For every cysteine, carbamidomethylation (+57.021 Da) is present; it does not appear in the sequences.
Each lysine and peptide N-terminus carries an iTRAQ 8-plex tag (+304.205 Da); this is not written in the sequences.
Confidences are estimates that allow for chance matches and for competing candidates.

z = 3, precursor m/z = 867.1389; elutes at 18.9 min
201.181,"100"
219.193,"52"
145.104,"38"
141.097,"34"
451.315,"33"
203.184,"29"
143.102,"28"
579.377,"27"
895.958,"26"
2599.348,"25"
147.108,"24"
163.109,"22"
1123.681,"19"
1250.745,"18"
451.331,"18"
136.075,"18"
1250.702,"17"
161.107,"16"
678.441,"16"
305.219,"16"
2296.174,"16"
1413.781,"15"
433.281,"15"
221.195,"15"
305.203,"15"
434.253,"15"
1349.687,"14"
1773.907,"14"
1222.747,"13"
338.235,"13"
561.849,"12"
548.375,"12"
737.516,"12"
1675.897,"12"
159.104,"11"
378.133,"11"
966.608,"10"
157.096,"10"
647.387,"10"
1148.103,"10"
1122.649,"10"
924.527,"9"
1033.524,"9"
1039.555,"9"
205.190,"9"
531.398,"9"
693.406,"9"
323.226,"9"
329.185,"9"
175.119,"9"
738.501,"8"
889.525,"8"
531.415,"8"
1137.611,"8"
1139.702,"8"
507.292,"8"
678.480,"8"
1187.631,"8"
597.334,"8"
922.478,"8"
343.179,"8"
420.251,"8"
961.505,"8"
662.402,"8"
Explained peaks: 451.315 is y1; 579.377 is y2; 678.441 is y3; 924.527 is y5; 1039.555 is y6; 1349.687 is y8; 737.516 is b1; 433.281 is b2(2+); 561.849 is b4(2+); 1250.745 is b5; 1413.781 is b6; 1675.897 is b8; 895.958 is b9(2+); 1773.907 is b9-17; 966.608 is a3; 1222.747 is a5; 378.133 is internal FDD; 136.075 is Imm-Y
Potential peptides:
* KQEQQYFDDMVQK (very strong)
PTMs: only the fixed ones
Calculated mass: 2598.3880 Da
Intensity explained: 28%
Bond coverage: 11 of 12
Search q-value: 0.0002
Observed mass: 2598.395 Da
Order not fixed by the main ion series: E3-Q4

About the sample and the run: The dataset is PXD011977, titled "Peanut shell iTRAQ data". The sample originates from Arachis hypogaea. Experimental condition: run type: fraction series; material: shell; extract: high-pH reversed-phase peptide fraction; itraq channels: mixed treatment conditions. Proteolytic enzyme: trypsin. MS instrument: TripleTOF 5600.